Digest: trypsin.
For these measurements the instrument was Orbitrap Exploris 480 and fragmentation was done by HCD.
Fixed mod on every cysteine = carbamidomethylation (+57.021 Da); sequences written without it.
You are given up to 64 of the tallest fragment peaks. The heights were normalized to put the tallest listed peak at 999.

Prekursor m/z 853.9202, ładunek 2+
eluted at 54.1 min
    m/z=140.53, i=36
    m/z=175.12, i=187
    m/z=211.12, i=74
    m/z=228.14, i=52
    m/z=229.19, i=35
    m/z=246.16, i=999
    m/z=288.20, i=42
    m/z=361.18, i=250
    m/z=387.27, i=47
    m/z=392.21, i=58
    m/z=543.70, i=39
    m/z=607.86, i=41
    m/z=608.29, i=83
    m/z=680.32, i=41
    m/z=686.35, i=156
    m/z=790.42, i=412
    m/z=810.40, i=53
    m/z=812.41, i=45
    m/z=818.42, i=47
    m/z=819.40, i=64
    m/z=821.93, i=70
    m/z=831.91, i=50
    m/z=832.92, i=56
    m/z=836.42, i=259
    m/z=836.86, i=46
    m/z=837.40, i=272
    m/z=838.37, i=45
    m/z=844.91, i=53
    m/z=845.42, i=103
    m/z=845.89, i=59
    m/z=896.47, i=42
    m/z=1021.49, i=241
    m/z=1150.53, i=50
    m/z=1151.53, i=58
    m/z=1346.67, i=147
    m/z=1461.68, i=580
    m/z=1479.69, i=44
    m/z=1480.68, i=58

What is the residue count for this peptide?
15 residues.

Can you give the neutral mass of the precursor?
Neutral mass = 2 × (m/z − 1.00728) = 1705.826 Da.

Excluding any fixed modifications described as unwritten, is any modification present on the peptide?
No reportable modification.

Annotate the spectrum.
y1 at 175.12 | y2 at 246.16 | y3 at 361.18 | y9 at 1021.49 | y10 at 1150.53 | y13 at 1479.69 | b2 at 228.14 | b6 at 686.35 | b8 at 896.47 | b12 at 1346.67 | b13 at 1461.68 | b2-NH3 at 211.12 | p-H2O++ at 844.91 | y10 isotope at 1151.53 | y13 isotope at 1480.68

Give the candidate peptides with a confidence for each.
ARETVEPIYTADDAR (confidence 0.99)

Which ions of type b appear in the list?
b2, b6, b8, b12 and b13.

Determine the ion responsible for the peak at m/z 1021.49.
The ion observed at m/z 1021.49 is y9. It represents the last 9 residues (PIYTADDAR), charge 1+.

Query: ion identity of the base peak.
For m/z 246.16, the assignment is y2: the last 2 residues (AR), charge 1+.